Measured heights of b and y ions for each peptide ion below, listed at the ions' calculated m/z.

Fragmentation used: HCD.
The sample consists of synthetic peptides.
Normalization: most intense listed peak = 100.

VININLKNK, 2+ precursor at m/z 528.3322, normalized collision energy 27
147.11 / 6 [y1]
213.16 / 29 [b2]
261.16 / 8 [y2]
327.20 / 21 [b3]
389.25 / 6 [y3]
422.26 / 34 [y7^2]
440.29 / 3 [b4]
478.80 / 31 [y8^2]
502.33 / 5 [y4]
554.33 / 3 [b5]
616.38 / 24 [y5]
667.41 / 2 [b6]
729.46 / 18 [y6]
795.51 / 1 [b7]
843.50 / 100 [y7]
909.55 / 3 [b8]
956.59 / 7 [y8]

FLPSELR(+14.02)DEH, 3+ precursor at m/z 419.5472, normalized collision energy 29
156.08 / 27 [y1]
261.16 / 11 [b2]
285.12 / 8 [y2]
342.18 / 4 [y5^2]
400.15 / 2 [y3]
406.70 / 5 [y6^2]
450.21 / 33 [y7^2]
498.74 / 100 [y8^2]
555.28 / 1 [y9^2]
570.26 / 3 [y4]
683.35 / 10 [y5]
812.39 / 12 [y6]
899.42 / 36 [y7]

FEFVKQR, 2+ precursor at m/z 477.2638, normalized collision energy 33
175.12 / 20 [y1]
265.67 / 3 [y4^2]
277.12 / 53 [b2]
303.18 / 13 [y2]
339.21 / 28 [y5^2]
403.73 / 12 [y6^2]
424.19 / 10 [b3]
431.27 / 50 [y3]
530.34 / 46 [y4]
677.41 / 100 [y5]
806.45 / 30 [y6]

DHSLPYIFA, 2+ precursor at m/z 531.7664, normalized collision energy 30
237.12 / 100 [y2]
253.09 / 14 [b2]
275.63 / 3 [b5^2]
340.13 / 15 [b3]
453.21 / 51 [b4]
550.26 / 11 [b5]
713.33 / 92 [b6]
826.41 / 59 [b7]